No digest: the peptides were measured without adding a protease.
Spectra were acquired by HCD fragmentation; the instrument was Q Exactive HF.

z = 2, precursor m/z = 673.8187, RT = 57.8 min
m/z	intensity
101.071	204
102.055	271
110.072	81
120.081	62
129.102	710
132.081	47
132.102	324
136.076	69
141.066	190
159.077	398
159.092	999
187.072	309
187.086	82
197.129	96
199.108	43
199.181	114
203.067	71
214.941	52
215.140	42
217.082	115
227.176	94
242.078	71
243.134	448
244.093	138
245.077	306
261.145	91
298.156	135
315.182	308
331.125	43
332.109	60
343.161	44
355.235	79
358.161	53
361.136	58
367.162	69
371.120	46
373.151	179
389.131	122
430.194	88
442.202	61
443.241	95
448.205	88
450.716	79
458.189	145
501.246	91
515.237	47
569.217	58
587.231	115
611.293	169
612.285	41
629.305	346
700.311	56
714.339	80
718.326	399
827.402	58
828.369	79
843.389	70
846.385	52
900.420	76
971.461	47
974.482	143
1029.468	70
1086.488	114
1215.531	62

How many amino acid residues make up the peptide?
Peptide length = 12 residues.

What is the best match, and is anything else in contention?
1) GEWKQPTGSDEL [0.99]

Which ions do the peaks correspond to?
y1 132.102, y2 261.145, y7 718.326, y8 846.385, y9 974.482, b2 187.072, b3 373.151, b4 501.246, b5 629.305, b7 827.402, b9 971.461, b10 1086.488, b11 1215.531, y2-H2O 243.134, y3-H2O 358.161, y7-H2O 700.311, y8-H2O 828.369, b5-H2O 611.293, a2 159.077, internal PT 199.108, internal SD 203.067, internal DE-CO 217.082, internal DE 245.077, internal WK 315.182, internal SDE 332.109, internal PTGS 343.161, internal TGSD 361.136, internal GSDE 389.131, internal WKQ 443.241, internal PTGSD 458.189, internal PTGSDE 587.231, immonium Q 101.071, immonium E 102.055, immonium W 159.092

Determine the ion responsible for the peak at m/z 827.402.
The annotation at m/z 827.402 is b7, which stands for the first 7 residues (GEWKQPT), charge 1+.

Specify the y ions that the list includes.
y1, y2, y7, y8 and y9.

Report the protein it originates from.
Trinucleotide repeat-containing gene 6B protein (TNRC6B, Q9UPQ9), residues 509 to 520.

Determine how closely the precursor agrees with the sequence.
The mass error is +5.8 ppm, as the calculated m/z is 673.8148.